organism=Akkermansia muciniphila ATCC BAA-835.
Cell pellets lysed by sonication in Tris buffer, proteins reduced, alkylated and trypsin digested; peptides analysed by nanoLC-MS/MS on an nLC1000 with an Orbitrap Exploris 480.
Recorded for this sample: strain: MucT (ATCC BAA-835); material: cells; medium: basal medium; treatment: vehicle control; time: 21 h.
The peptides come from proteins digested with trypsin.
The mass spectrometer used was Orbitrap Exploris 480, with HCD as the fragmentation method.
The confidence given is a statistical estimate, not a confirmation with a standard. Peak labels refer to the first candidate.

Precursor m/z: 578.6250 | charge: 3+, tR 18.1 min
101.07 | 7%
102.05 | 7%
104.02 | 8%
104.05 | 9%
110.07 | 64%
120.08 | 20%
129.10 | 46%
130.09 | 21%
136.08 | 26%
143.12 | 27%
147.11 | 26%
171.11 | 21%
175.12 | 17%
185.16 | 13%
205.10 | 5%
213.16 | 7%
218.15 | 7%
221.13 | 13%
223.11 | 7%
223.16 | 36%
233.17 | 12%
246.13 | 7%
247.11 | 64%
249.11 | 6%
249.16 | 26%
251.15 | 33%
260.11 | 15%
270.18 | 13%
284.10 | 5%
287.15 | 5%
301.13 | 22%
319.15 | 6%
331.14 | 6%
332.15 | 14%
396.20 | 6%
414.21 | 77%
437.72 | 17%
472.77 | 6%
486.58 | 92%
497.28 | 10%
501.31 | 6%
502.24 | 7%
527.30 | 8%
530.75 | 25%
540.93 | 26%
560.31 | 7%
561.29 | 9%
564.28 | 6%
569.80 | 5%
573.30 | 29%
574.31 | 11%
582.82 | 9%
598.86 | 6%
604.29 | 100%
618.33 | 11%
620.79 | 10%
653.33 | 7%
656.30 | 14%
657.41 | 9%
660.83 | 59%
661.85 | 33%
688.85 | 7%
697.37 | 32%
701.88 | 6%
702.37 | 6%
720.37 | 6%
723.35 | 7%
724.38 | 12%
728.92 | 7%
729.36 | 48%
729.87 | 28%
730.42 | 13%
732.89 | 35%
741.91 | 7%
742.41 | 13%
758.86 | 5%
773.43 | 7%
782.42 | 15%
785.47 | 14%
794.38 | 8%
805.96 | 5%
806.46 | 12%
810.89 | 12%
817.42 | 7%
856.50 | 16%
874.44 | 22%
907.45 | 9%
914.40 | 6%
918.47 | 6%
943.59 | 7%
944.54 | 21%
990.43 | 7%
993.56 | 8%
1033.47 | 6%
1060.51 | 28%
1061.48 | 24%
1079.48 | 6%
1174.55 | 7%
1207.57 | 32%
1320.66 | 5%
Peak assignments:
147.11: y1 +K
218.15: y2 +A
817.42: y8
874.44: y9 +G
437.72: y9^2
502.24: y10^2 +E
1060.51: y11 +G
530.75: y11^2
1207.57: y12 +F
604.29: y12^2
1320.66: y13 +I
660.83: y13^2
729.36: y14^2 +H
486.58: y14^3
810.89: y15^2 +Y
540.93: y15^3
414.21: b3 +IYH
527.30: b4 +I
723.35: b13^2
758.86: b14^2 +A
794.38: b15^2 +A
129.10: y1-H2O
130.09: y1-NH3
396.20: b3-H2O
249.16: a2
102.05: imm. E
110.07: imm. H
120.08: imm. F
136.08: imm. Y
Best candidate: IYHIFGEGGGEREAAK
Chance of being right: 99%
Monoisotopic mass: 1732.8533 Da | Precursor error: -0.1 ppm | Bond coverage: 11 of 15 | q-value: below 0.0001 | Source protein: Iron-sulfur cluster carrier protein (Amuc_2037, B2UP76) | Organism: Akkermansia muciniphila | Stretches of unproven order: G9-E13
Probably mixed in: GIVAASAGNHAQGVALAAR (3+), giving b2 171.11, y1 175.12, b3 270.18, y5 501.31, y9 856.50, y10 993.56